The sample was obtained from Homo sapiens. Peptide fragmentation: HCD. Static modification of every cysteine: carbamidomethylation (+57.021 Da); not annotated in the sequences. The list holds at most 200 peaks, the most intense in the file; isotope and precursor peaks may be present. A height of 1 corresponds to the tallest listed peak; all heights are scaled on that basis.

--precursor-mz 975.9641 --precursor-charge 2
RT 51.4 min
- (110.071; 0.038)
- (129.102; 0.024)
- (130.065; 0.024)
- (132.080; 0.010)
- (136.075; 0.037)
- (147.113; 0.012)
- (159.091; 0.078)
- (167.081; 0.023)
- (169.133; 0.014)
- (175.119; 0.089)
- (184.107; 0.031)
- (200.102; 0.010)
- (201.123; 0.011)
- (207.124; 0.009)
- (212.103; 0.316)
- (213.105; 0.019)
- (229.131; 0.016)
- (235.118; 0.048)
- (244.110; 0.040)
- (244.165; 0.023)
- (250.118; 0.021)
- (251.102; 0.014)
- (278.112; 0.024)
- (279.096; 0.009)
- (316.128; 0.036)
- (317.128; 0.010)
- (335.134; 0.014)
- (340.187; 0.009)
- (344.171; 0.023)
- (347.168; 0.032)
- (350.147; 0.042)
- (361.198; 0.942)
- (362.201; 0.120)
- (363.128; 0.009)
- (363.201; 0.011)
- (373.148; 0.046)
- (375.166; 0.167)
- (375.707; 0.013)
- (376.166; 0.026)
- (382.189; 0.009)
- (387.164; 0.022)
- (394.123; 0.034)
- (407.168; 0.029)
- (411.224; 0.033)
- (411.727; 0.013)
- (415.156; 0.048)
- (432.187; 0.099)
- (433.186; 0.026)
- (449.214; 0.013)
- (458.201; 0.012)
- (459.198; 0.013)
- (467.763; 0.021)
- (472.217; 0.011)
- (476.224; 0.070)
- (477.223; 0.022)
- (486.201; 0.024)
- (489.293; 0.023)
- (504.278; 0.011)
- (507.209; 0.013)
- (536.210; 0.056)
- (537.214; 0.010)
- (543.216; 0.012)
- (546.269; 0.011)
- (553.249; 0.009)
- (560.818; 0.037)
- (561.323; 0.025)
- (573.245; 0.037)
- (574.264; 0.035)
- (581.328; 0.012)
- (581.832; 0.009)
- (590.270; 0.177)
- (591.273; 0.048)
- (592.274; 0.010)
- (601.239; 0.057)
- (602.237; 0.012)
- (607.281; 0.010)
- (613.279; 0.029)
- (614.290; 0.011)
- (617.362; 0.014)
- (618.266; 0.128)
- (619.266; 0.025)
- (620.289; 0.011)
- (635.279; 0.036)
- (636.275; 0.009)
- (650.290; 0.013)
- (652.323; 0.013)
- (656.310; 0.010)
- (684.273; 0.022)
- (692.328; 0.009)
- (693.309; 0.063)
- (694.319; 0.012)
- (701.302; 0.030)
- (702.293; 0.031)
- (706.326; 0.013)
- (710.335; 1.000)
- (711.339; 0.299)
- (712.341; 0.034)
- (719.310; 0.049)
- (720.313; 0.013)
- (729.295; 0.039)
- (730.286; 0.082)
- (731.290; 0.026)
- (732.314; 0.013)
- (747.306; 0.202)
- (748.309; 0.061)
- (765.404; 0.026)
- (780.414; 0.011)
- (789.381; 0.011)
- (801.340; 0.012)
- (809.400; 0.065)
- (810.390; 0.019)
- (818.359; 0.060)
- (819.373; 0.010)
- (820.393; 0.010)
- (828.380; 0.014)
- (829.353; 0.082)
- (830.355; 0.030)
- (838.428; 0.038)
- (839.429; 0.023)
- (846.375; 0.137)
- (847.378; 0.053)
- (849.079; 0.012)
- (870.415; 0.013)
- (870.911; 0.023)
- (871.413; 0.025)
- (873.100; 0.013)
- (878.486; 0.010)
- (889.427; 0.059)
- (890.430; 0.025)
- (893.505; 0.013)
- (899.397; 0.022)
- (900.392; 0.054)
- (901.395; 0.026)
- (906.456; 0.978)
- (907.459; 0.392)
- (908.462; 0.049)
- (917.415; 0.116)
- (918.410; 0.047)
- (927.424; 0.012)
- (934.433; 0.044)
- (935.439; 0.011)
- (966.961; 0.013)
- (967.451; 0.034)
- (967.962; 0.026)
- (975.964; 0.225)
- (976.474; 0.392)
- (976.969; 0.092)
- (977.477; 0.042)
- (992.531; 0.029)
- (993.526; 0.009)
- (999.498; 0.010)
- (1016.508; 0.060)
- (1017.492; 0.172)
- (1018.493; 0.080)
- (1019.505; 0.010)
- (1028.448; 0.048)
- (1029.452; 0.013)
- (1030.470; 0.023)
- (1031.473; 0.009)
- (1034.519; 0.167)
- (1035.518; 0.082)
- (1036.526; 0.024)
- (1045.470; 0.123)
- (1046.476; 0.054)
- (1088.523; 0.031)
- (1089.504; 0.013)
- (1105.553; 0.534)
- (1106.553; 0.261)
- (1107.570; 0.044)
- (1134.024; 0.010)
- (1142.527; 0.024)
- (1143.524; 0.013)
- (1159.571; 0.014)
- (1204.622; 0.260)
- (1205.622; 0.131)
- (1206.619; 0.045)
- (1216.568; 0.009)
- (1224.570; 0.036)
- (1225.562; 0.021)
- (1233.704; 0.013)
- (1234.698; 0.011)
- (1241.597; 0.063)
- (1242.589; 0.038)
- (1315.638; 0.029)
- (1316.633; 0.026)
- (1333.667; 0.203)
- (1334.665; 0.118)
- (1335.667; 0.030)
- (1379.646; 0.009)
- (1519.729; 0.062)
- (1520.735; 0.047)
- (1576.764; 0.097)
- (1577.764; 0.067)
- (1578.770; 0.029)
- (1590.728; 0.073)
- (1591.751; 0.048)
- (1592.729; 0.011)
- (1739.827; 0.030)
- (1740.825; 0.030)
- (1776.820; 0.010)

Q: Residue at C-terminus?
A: That is arginine (R).

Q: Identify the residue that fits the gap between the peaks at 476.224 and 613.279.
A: The difference is 137.055, which corresponds to histidine (H), residue mass 137.059.

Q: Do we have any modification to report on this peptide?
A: No, none to report.

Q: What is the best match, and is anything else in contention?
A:
  PNYGWEVAQPVPHDWR - 99%

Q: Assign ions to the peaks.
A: 110.07 [H immonium], 136.08 [Y immonium], 159.09 [W immonium], 175.12 [y1], 184.11 [a2], 200.10 [internal AQ], 207.12 [internal PH-CO], 212.10 [b2], 213.11 [b2 M+1], 235.12 [internal PH], 244.11 [internal GW], 250.12 [internal NY-CO], 278.11 [internal NY], 316.13 [internal WE], 335.13 [internal NYG], 344.17 [y2-NH3], 347.17 [a3], 350.15 [internal PHD], 361.20 [y2], 362.20 [y2 M+1], 363.20 [y2 M+2], 373.15 [internal GWE], 375.17 [b3], 376.17 [b3 M+1], 407.17 [internal YGW], 415.16 [b4-NH3], 432.19 [b4], 449.21 [internal VPHD], 459.20 [y3-NH3], 472.22 [internal GWEV], 476.22 [y3], 477.22 [y3 M+1], 536.21 [internal YGWE], 537.21 [internal YGWE M+1], 546.27 [internal PVPHD], 590.27 [a5], 591.27 [a5 M+1], 592.27 [a5 M+2], 601.24 [b5-NH3], 602.24 [b5-NH3 M+1], 613.28 [y4], 618.27 [b5], 619.27 [b5 M+1], 692.33 [y5-H2O], 693.31 [y5-NH3], 694.32 [y5-NH3 M+1], 710.34 [y5], 711.34 [y5 M+1], 712.34 [y5 M+2], 719.31 [a6], 720.31 [a6 M+1], 729.30 [b6-H2O], 730.29 [b6-NH3], 731.29 [b6-NH3 M+1], 747.31 [b6], 748.31 [b6 M+1], 809.40 [y6], 829.35 [b7-NH3], 830.36 [b7-NH3 M+1], 846.38 [b7], 847.38 [b7 M+1], 870.42 [y14^2], 870.91 [y14^2 M+1], 871.41 [y14^2 M+2], 889.43 [y7-NH3], 890.43 [y7-NH3 M+1], 899.40 [b8-H2O], 900.39 [b8-NH3], 901.40 [b8-NH3 M+1], 906.46 [y7], 907.46 [y7 M+1], 908.46 [y7 M+2], 917.42 [b8], 966.96 [parent-H2O^2], 967.45 [parent-NH3^2], 975.96 [parent^2], 976.47 [parent^2 M+1], 976.97 [parent^2 M+2], 977.48 [parent^2 M+3], 1016.51 [y8-H2O], 1017.49 [y8-NH3], 1018.49 [y8-NH3 M+1], 1019.51 [y8-NH3 M+2], 1028.45 [b9-NH3], 1029.45 [b9-NH3 M+1], 1034.52 [y8], 1035.52 [y8 M+1], 1036.53 [y8 M+2], 1045.47 [b9], 1046.48 [b9 M+1], 1088.52 [y9-NH3], 1105.55 [y9], 1106.55 [y9 M+1], 1142.53 [b10], 1143.52 [b10 M+1], 1204.62 [y10], 1205.62 [y10 M+1], 1206.62 [y10 M+2], 1224.57 [b11-NH3], 1241.60 [b11], 1242.59 [b11 M+1], 1333.67 [y11], 1334.67 [y11 M+1], 1335.67 [y11 M+2], 1519.73 [y12], 1520.74 [y12 M+1], 1576.76 [y13], 1577.76 [y13 M+1], 1578.77 [y13 M+2], 1590.73 [b14], 1739.83 [y14], 1740.83 [y14 M+1], 1776.82 [b15]

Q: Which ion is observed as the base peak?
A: Identity of m/z 710.335: y5 - the last 5 residues (PHDWR), charge 1+.

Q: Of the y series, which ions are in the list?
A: y1, y2, y3, y4, y5, y6, y7, y8, y9, y10, y11, y12, y13 and y14.